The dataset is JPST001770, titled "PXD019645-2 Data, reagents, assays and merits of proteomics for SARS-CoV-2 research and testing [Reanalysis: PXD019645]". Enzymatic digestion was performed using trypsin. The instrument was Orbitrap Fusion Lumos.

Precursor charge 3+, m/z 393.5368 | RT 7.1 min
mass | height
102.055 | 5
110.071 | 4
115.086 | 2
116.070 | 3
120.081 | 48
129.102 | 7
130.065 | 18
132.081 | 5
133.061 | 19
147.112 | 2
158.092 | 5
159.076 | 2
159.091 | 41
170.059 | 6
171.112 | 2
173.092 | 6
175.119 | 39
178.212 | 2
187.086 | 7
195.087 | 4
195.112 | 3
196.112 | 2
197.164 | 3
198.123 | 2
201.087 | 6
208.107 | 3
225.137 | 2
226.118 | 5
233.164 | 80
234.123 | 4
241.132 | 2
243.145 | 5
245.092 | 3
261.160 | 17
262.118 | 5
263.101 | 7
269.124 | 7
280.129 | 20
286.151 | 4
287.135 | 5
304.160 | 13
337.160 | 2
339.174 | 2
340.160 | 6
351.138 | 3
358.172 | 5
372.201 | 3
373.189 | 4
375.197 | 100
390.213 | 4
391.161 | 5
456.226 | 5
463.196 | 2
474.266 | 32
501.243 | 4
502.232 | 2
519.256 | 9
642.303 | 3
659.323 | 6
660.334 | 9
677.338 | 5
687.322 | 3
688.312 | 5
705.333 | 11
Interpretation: KNFEWVAER
Confidence: 0.99
Next best: none in contention
Modified residues: none; Molecular formula: C54H79N15O15; Calculated monoisotopic mass: 1177.5880 Da; Mass error: +0.5 ppm; Share of listed intensity explained: 60%; Order not shown by the fragments: K1-N2
Peak assignments: 102.055 [immonium E] | 120.081 [immonium F] | 158.092 [y1-NH3+] | 159.091 [immonium W] | 171.112 [int(VA)] | 173.092 [int(AE-CO)] | 175.119 [y1+] | 201.087 [int(AE)] | 225.137 [b2-H2O+] | 226.118 [b2-NH3+] | 234.123 [int(NF-CO)] | 243.145 [b2+] | 262.118 [int(NF)] | 286.151 [y2-H2O+] | 287.135 [y2-NH3+] | 304.160 [y2+] | 358.172 [y3-NH3+] | 372.201 [b3-H2O+] | 373.189 [b3-NH3+] | 375.197 [y3+] | 390.213 [b3+] | 391.161 [int(NFE)] | 463.196 [int(FEW)] | 474.266 [y4+] | 501.243 [b4-H2O+] | 502.232 [b4-NH3+] | 519.256 [b4+] | 677.338 [a5+] | 687.322 [b5-H2O+] | 688.312 [b5-NH3+] | 705.333 [b5+]